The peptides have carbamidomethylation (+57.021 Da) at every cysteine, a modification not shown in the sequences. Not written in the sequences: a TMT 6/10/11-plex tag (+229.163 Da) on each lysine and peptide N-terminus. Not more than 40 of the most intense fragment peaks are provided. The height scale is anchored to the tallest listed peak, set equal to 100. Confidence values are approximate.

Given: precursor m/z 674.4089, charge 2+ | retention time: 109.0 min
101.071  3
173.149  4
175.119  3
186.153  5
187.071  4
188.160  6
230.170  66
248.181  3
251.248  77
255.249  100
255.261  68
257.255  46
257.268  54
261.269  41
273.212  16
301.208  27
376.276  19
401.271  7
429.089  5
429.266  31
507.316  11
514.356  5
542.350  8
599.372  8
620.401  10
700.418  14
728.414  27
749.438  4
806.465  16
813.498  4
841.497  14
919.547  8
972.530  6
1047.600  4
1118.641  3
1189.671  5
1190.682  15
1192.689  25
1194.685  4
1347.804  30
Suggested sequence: AQLGELMK [near certain]
Mods: only the fixed ones | Molecular formula: C54[13C]8H108N12[15N]2O16S | Cleavages seen: 7 of 7 | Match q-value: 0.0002 | Source protein: Ribosome binding protein 1a (A0A3Q2ECP7) | Species: Cyprinodon variegatus | Order not shown by the fragments: none
Peak identities:
- 101.071: immonium Q
- 230.170: intact tag
- 273.212: a1
- 301.208: b1
- 376.276: y1
- 401.271: a2
- 429.266: b2
- 507.316: y2
- 514.356: a3
- 542.350: b3
- 599.372: b4
- 620.401: y3
- 700.418: a5
- 728.414: b5
- 749.438: y4
- 806.465: y5
- 813.498: a6
- 841.497: b6
- 919.547: y6
- 972.530: b7
- 1047.600: y7
- 1347.804: prec

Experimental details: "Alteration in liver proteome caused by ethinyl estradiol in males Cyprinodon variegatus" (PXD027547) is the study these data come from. Sample source (organism): Cyprinodon variegatus. Experimental condition: run type: fraction series; material: liver; sex: male; TMT mix: 5 ethinyl estradiol 100 ng/L pools and 5 solvent control (DMSO) pools; time: 7 days exposure. enzyme=trypsin. Acquisition was done on LTQ Orbitrap Elite.